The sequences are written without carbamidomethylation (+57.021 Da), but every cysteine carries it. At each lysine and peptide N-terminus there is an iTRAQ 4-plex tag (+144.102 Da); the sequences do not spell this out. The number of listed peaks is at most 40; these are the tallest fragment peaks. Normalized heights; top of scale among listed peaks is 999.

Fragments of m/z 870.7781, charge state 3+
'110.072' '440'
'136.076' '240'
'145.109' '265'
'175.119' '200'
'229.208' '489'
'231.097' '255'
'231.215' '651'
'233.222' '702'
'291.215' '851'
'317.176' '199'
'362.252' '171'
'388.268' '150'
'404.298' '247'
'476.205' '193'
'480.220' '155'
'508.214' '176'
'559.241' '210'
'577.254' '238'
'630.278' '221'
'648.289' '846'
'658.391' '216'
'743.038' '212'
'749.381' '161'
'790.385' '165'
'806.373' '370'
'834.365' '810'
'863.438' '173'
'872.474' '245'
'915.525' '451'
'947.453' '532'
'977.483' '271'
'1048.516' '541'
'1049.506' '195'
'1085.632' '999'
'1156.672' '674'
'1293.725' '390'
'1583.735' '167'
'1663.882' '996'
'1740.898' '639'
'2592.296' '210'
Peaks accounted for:
1085.632 → y10
1663.882 → y16
648.289 → b5
834.365 → b6
1156.672 → y11
947.453 → b7
915.525 → y8
110.072 → imm H
1293.725 → y12
806.373 → a6
145.109 → intact tag
577.254 → b4
630.278 → b5-H2O
559.241 → b4-H2O
175.119 → y1
476.205 → b3
508.214 → PGTDH internal
Proposed sequence: GCNTAWIPGTDHAGIATQIVVER (confidence 90%)
Molecular formula: C110[13C]3H180N33[15N]O35S
Bonds covered: 10 of 22
Protein: Valine--tRNA ligase (valS, Q5F5W0)
Organism: Neisseria gonorrhoeae
Precursor neutral mass: 2609.312 Da
Stretches of unproven order: G1-N3, P8-D11, G14-I15, A16-E22

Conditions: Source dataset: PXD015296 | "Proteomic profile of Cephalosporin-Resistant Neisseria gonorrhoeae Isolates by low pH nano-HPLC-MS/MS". This sample is of Neisseria gonorrhoeae origin. Conditions of this sample: material: cells; medium: GC agar; time: 20 h growth; extract: whole-cell lysate, tryptic peptides; itraq channels: reference strain ATCC 49226 (114) and three cephalosporin-resistant clinical isolates (115, 116, 117). Proteins were digested with trypsin. Instrument of acquisition: Q Exactive.